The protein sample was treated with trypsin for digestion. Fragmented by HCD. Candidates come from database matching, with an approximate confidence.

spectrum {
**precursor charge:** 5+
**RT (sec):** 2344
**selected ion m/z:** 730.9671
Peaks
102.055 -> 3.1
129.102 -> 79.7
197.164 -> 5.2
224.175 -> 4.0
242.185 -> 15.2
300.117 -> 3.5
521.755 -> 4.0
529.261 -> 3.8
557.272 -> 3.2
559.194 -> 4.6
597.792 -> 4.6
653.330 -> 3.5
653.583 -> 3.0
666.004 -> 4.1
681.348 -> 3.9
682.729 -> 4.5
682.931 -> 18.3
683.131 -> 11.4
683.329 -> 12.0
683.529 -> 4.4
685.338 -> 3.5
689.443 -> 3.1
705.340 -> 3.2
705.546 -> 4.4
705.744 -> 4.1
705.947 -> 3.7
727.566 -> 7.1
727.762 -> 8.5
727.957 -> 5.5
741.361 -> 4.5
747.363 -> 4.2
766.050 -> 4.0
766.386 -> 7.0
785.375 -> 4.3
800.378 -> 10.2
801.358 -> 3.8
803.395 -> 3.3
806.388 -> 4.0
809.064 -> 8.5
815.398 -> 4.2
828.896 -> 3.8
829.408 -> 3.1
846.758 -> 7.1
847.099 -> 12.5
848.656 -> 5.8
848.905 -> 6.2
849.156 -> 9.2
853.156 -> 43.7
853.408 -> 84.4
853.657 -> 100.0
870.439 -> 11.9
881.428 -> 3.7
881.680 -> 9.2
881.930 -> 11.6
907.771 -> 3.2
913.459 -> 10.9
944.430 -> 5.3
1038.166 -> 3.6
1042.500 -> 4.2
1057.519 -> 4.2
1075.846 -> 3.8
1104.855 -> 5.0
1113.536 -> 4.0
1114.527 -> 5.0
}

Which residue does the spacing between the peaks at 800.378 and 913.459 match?
The separation is 113.081, consistent with leucine or isoleucine (L/I) at residue mass 113.084.

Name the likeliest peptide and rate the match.
KLPSDSGDLEALEGKDKEKESTVHIETHQNTSK
ID confidence: 0.99

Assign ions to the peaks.
815.398 (y7), 944.430 (y8 +E), 1057.519 (y9 +I), 529.261 (y9²⁺), 597.792 (y10²⁺ +H), 741.361 (y13²⁺ +STV), 666.004 (y17³⁺), 766.050 (y20³⁺ +GKD), 809.064 (y21³⁺ +E), 846.758 (y22³⁺ +L), 870.439 (y23³⁺ +A), 1075.846 (y29³⁺), 1104.855 (y30³⁺ +S), 682.729 (y31⁵⁺ +P), 705.340 (y32⁵⁺ +L), 242.185 (b2 +KL), 685.338 (b7), 800.378 (b8 +D), 913.459 (b9 +L), 1042.500 (b10 +E), 521.755 (b10²⁺), 1113.536 (b11 +A), 557.272 (b11²⁺), 129.102 (y1-H2O), 224.175 (b2-H2O), 727.566 (parent-NH3⁵⁺), 300.117 (internal-PSD), 559.194 (internal-PSDSGD), 102.055 (immonium E), 705.546 (y32⁵⁺ iso1), 705.744 (y32⁵⁺ iso2), 705.947 (y32⁵⁺ iso3), 727.762 (parent-NH3⁵⁺ iso1), 727.957 (parent-NH3⁵⁺ iso2), 766.386 (y20³⁺ iso1), 847.099 (y22³⁺ iso1)